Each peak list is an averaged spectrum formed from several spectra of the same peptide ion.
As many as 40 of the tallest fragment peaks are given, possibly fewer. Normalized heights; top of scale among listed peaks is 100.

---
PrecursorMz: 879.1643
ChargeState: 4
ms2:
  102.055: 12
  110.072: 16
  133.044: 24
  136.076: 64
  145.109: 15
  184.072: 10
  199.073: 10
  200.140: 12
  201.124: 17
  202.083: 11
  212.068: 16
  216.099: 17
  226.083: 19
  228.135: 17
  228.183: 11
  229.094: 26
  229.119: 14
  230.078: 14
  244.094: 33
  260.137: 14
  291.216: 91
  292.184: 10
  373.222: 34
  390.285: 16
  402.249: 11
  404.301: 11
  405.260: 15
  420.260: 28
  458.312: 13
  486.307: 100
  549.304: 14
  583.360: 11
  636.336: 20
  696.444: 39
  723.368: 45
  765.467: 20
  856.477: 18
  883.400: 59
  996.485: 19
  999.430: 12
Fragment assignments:
m/z 291.216: y_1
m/z 420.260: y_2
m/z 549.304: y_3
m/z 636.336: y_4
m/z 723.368: y_5
m/z 883.400: y_6
m/z 996.485: y_7
m/z 260.137: b_1
m/z 373.222: b_2
m/z 486.307: b_3
m/z 583.360: b_4
m/z 696.444: b_5
m/z 856.477: b_6
m/z 402.249: y_2-H2O
m/z 458.312: a_3
m/z 200.140: internal-IN-CO
m/z 201.124: internal-SI
m/z 216.099: internal-QS
m/z 226.083: internal-EN-H2O
m/z 228.135: internal-IN
m/z 229.094: internal-NN
m/z 229.119: internal-VE
m/z 244.094: internal-EN
m/z 102.055: immonium E
m/z 133.044: immonium C(cam)
m/z 136.076: immonium Y
m/z 145.109: whole tag
Best hit: [iTRAQ4plex]-DILPIC[Carbamidomethyl]VENEQSINEYNNNNLC[Carbamidomethyl]SSEEK[iTRAQ4plex], 99%
Modifications: an iTRAQ 4-plex tag on the N-terminus, carbamidomethylation on C6, carbamidomethylation on C22 and an iTRAQ 4-plex tag on K27
Molecular formula: C140[13C]6H233N39[15N]2O55S2
Calculated monoisotopic mass: 3512.6279 Da
Explained intensity: 82%
Bond coverage: 13 of 26
Residues the ladder does not order: V7-N20

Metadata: Origin (species): Plasmodium falciparum. Peptides were fragmented with HCD.